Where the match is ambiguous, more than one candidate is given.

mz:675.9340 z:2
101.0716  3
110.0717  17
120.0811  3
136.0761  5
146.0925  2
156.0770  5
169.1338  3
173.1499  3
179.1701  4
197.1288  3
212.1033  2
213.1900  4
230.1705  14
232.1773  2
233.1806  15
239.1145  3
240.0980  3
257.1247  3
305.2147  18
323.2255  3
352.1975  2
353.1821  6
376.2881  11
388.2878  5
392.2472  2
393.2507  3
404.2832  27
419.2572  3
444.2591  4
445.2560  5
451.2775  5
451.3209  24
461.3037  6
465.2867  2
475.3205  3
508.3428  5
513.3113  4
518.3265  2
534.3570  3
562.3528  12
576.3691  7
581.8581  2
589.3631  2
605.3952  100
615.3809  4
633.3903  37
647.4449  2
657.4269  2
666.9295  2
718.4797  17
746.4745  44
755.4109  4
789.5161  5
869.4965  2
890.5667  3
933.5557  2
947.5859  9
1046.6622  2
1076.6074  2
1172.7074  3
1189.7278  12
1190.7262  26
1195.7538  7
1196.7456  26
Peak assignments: 605.40: y3; 746.47: b5; 633.39: b4; 404.28: b1; 451.32: y1; 305.21: intact tag; 718.48: y4; 562.35: b3; 376.29: a1; 947.59: y7; 461.30: b2; 508.34: y2; 789.52: y5; 615.38: b4-H2O; 890.57: y6; 534.36: a3; 666.93: precursor-H2O++; 465.29: y7-H2O++
Best match: (+304.21)-VGTALPGK(+304.21) (0.99)
Modifications: a TMTpro tag on the N-terminus and a TMTpro tag on K8; Formula: C49[13C]14H109N11[15N]4O16; Theoretical neutral mass: 1349.8528 Da; Precursor mass error: +0.5 ppm; Backbone bonds with an ion: 7 of 7; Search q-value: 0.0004; From protein: 1,4-alpha-glucan-branching enzyme (GBE1, Q04446); Residues whose order the peaks leave open: none

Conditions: The biological source of the sample is Homo sapiens. Sample conditions: material: cells; health: childhood B cell precursor acute lymphoblastic leukemia; extract: soluble protein after heat treatment; fraction: 55. Protease for the digest: trypsin. Spectra were recorded on Q Exactive HF using HCD fragmentation.